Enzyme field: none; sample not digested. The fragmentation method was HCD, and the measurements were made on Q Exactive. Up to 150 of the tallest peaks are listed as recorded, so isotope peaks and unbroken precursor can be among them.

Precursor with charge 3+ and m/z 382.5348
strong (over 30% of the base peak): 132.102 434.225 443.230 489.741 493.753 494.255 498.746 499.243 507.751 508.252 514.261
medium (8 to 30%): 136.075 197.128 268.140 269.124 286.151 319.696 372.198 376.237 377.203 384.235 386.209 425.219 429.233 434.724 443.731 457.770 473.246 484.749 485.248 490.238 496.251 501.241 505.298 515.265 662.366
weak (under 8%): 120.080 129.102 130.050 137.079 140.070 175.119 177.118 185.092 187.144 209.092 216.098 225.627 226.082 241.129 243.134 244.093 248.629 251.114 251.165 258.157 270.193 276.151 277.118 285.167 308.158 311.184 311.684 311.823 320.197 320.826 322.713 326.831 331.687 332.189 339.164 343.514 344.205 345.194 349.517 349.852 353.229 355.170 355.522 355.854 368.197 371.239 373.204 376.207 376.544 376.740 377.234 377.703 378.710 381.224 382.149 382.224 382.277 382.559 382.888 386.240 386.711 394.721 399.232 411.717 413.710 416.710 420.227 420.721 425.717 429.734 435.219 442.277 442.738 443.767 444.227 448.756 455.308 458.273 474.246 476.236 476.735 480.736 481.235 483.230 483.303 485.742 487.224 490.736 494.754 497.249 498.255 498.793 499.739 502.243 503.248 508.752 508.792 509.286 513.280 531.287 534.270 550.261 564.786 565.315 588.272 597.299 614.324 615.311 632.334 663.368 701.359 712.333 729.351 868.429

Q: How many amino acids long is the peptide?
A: Residues: 9.

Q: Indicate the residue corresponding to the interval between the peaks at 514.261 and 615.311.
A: The distance between the peaks is 101.050, which fits the residue mass of threonine (T), 101.048.

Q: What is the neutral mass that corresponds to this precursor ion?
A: 1144.583 Da = 3 × (m/z − 1.00728).

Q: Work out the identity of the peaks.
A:
  132.102 y1
  216.098 int. NE-CO
  226.082 int. NE-H2O
  243.134 y2-H2O
  244.093 int. NE
  248.629 b4-H2O^2
  258.157 a2
  268.140 b2-H2O
  269.124 b2-NH3
  270.193 int. RI
  286.151 b2
  308.158 b5^2
  371.239 a3
  372.198 int. TRN
  373.204 int. TRN 13C
  377.203 b6-H2O^2
  377.703 b6-H2O^2 13C
  386.209 b6^2
  386.711 b6^2 13C
  399.232 b3
  434.225 b7-H2O^2
  434.724 b7-H2O^2 13C
  443.230 b7^2
  443.731 b7^2 13C
  487.224 int. DTRN
  496.251 b4-H2O
  498.746 b8-H2O^2
  499.243 b8-H2O^2 13C
  501.241 int. TRNE
  502.243 int. TRNE 13C
  507.751 b8^2
  508.252 b8^2 13C
  508.752 b8^2 13C2
  513.280 y4-H2O
  514.261 b4
  515.265 b4 13C
  531.287 y4
  597.299 b5-H2O
  614.324 y5-H2O
  615.311 b5
  632.334 y5
  729.351 y6-H2O
  868.429 b7-NH3

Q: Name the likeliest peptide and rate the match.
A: ERIDTRNEL
How sure: 99%
Also possible: nothing close